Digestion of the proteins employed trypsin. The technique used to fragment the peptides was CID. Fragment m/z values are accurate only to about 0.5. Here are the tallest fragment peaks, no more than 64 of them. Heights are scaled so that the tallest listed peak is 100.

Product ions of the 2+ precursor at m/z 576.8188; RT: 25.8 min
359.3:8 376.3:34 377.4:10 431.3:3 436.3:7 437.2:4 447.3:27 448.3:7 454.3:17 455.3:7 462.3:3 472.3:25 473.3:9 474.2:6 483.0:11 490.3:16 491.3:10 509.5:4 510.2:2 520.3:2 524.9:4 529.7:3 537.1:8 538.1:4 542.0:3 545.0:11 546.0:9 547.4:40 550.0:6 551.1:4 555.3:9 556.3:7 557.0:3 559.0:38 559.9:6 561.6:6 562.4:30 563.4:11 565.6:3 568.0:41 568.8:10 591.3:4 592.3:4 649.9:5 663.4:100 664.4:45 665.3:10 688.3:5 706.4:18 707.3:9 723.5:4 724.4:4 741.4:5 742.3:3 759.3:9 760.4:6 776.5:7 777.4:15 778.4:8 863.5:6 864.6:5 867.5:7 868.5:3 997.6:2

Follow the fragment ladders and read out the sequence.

Precursor m/z = 576.8188, charge = 2+, neutral mass = 1151.623 Da.

y-ion ladder, read starting at the C-terminus, from H2O plus a proton (19.018):
y1 376.3: +357.3 = K(+229.16)
y2 447.3: +71.0 = A
y3 562.4: +115.1 = D
y4 663.4: +101.0 = T
y5 776.5: +113.1 = L/I
y6 863.5: +87.0 = S
From the final y ion to the whole peptide (MH+): 289.1 = a gap consistent with C(+57.02) + E

For the b series, read from the N-terminus and start from a proton (1.007):
b(n) 490.3: +489.3 = unidentified residues
b(n) 591.3: +101.0 = T
b(n) 706.4: +115.1 = D
b(n) 777.4: +71.0 = A
From the last b ion up to MH+ less water: 357.2 = K(+229.16)

Together the steps give (289.1 Da)SLTDAK(+229.16), with each open stretch written as its mass. I and L are not distinguished.

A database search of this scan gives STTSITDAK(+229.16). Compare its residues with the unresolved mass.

STT accounts for the 289.1 gap (calc. 289.127).
Calculated mass 1151.624 Da; observed 1151.623 Da.

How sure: almost certain
Matched peaks:
y4 663.4
y4 isotope 664.4
prec-H2O^2+ 568.0
y1 376.3
y3 562.4
y2 447.3
b5-H2O 472.3
b7 706.4
b5 490.3
b8 777.4
y7^2+ 483.0
y3 isotope 563.4
y1 isotope 377.4
b7 isotope 707.3
b5-H2O isotope 473.3
b8-H2O 759.3
b8 isotope 778.4
y2 isotope 448.3
y5 776.5
y6 863.5
b7-H2O 688.3
b6 591.3
a5 462.3